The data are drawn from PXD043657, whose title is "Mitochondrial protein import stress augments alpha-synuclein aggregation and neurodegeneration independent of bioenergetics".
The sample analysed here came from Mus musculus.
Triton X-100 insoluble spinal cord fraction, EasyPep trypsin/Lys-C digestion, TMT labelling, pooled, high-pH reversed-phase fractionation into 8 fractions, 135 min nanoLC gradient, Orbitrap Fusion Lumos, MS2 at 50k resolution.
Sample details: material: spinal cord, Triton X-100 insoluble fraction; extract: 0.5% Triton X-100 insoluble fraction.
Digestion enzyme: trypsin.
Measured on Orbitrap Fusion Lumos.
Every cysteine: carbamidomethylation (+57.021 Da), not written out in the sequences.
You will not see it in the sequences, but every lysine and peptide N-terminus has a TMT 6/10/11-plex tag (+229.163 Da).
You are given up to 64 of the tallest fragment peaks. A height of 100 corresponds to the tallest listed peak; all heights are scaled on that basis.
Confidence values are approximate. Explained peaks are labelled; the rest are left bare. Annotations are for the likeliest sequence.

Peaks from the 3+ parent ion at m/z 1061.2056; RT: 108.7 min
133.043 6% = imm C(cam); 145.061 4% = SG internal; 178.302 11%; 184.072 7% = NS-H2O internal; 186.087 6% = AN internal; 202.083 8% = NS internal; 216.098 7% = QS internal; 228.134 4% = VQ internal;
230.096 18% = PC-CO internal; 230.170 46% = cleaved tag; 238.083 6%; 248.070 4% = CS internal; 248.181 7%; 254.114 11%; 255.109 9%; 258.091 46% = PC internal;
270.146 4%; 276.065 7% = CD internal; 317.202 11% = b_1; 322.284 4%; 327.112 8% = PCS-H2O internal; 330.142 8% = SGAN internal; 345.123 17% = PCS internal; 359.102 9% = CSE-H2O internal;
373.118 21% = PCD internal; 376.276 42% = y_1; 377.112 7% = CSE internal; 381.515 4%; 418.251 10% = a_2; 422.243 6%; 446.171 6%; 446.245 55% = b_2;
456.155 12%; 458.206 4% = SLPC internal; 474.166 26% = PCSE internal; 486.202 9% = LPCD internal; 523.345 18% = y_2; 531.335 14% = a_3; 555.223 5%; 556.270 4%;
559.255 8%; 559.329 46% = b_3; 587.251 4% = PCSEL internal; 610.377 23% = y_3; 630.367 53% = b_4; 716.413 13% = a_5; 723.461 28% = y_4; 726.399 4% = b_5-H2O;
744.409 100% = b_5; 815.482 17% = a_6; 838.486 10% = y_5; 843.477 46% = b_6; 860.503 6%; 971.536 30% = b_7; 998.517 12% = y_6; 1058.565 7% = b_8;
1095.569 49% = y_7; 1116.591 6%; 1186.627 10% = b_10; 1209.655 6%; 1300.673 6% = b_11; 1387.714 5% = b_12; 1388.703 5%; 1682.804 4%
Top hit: SEIANVQSGANSLPCSELPCDLSFK
Posterior probability: 0.99
Next best: n/a
Mods: only the fixed ones; Molecular formula: C130[13C]8H223N33[15N]2O46S2; Theoretical neutral mass: 3180.5837 Da; Mass error: +3.5 ppm; Backbone bonds with an ion: 18 of 24; Source protein: Reticulon-4 (Rtn4, Q99P72); Protein positions: 870-894; Organism: Mus musculus; Order not shown by the fragments: G9-A10, L13-L18